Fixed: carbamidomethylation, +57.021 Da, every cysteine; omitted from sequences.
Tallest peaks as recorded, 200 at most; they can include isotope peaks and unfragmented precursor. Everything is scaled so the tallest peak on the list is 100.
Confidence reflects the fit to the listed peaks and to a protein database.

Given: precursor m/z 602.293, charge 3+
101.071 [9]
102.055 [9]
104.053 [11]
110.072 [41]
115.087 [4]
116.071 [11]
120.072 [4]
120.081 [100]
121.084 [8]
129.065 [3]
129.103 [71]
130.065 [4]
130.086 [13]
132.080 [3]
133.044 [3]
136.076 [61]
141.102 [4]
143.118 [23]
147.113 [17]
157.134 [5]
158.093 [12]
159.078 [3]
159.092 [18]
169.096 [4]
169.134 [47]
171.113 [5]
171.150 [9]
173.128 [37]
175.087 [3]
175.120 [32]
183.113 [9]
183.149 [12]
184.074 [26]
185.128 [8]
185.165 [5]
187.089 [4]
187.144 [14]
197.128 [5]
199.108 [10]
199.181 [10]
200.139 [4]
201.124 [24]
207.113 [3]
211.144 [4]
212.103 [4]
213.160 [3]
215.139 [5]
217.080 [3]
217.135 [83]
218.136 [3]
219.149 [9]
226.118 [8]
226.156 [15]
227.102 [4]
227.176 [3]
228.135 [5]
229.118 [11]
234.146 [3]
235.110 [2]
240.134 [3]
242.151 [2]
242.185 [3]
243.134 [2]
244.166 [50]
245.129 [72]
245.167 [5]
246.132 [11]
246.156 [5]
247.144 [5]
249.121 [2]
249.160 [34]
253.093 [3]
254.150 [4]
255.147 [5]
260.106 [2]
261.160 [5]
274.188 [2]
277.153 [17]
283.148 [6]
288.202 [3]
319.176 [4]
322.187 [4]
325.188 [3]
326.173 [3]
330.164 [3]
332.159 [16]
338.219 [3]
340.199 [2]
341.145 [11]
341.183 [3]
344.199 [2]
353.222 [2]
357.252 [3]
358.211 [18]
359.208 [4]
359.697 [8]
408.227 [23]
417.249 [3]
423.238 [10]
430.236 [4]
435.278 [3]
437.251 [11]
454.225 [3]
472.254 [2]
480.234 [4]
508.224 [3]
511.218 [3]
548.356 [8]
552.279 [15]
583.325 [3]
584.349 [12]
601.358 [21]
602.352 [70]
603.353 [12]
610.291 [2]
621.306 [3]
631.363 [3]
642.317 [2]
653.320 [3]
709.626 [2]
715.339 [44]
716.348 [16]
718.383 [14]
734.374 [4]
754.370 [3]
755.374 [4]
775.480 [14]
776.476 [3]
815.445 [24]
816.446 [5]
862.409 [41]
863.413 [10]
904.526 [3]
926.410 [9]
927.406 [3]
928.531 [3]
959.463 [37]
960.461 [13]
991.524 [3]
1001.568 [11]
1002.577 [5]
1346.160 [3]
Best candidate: YLLGGMMIGDTTDYVR
Match confidence: 90%
Molecular formula: C79H125N19O25S2
Calculated monoisotopic mass: 1803.8535 Da
Explained intensity: 13%
Bond coverage: 8 of 15
Protein match: Nitrite reductase [NAD(P)H] (nit-6, P38681)
Observed mass: 1803.857 Da
Ion assignments: 104.053 [imm. M] | 136.076 [imm. Y] | 158.093 [y1-NH3] | 175.120 [y1] | 249.160 [a2] | 274.188 [y2] | 277.153 [b2] | 437.251 [y3] | 552.279 [y4] | 653.320 [y5] | 754.370 [y6] | 926.410 [y8] | 927.406 [y8 M+1]

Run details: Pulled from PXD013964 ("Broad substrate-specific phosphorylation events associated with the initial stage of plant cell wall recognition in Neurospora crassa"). The origin of the sample is Neurospora crassa. Conditions of this sample: strain: FGSC 2489; genotype: wild type; medium: Vogel's salts, pre-grown on 2% sucrose; treatment: D-galacturonic acid + L-rhamnose; dose: 1 mM each; time: 2 minute. The peptides come from proteins digested with trypsin. MS used: Q Exactive.